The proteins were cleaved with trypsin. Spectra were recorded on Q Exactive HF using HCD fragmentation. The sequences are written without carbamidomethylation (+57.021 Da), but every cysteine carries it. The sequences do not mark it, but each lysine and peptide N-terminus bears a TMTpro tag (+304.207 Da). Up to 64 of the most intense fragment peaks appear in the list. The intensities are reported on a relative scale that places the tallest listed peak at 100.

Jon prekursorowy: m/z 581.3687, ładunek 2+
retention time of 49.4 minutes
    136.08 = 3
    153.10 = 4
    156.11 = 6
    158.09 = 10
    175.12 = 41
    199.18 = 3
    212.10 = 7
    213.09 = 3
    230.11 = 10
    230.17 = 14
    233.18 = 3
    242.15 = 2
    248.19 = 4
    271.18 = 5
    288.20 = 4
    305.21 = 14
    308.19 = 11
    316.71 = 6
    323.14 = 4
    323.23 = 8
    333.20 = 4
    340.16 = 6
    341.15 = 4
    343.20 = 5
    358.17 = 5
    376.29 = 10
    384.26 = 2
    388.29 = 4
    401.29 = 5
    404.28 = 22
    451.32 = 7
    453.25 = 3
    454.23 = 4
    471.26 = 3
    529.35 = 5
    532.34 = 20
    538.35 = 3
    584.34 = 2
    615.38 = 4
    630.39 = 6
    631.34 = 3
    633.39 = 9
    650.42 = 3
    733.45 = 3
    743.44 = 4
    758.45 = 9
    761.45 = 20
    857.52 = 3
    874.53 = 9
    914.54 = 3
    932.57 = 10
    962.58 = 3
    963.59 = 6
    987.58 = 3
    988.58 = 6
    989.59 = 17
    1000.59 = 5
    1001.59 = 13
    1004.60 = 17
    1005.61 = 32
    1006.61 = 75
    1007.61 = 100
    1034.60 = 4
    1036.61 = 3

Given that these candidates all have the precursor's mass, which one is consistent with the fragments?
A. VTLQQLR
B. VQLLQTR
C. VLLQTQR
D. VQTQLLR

Chosen: D (VQTQLLR). b and y ions matched: 5 for A, 5 for B, 3 for C and 11 for D.

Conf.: 0.99
Fragment matches: 175.12 y1, 288.20 y2, 401.29 y3, 529.35 y4, 630.39 y5, 758.45 y6, 404.28 b1, 532.34 b2, 633.39 b3, 761.45 b4, 874.53 b5, 158.09 y1-NH3, 271.18 y2-NH3, 384.26 y3-NH3, 615.38 b3-H2O, 743.44 b4-H2O, 376.29 a1, 733.45 a4, 340.16 internal QTQ-H2O, 343.20 internal TQL, 358.17 internal QTQ, 471.26 internal QTQL, 305.21 tag ion